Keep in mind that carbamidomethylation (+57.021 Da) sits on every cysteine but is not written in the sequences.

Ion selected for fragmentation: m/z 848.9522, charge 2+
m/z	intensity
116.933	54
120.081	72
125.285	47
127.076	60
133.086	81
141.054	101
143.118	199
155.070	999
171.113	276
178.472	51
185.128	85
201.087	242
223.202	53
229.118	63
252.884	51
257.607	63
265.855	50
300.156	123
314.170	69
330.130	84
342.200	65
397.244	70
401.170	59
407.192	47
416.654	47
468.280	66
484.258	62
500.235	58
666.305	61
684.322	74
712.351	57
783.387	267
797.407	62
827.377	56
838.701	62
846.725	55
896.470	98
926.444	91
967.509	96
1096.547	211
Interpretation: VAVDDPSVLAEVEAVLA (prob. 90%)
Theoretical neutral mass: 1695.8931 Da
Share of listed intensity explained: 41%
Cleavages seen: 7 of 16
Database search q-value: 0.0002
Measured neutral mass: 1695.890 Da
Peptide ends: one end was not made by the enzyme
Residues the ladder does not order: V1-A2, V3-D5, P6-S7, V12-A17
Interpreted peaks: 143.118 (a2); 171.113 (b2); 185.128 (y2-H2O); 300.156 (internal-AEV); 314.170 (internal-LAE); 330.130 (internal-VDD); 397.244 (internal-PSVL); 468.280 (internal-PSVLA); 500.235 (b5); 666.305 (b7-H2O); 684.322 (b7); 783.387 (b8); 896.470 (b9); 967.509 (b10); 1096.547 (b11)

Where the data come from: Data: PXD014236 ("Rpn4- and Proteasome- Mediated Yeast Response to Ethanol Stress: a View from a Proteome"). organism=Saccharomyces cerevisiae. The sample: medium: YPD. enzyme=trypsin. Recorded on Q Exactive HF.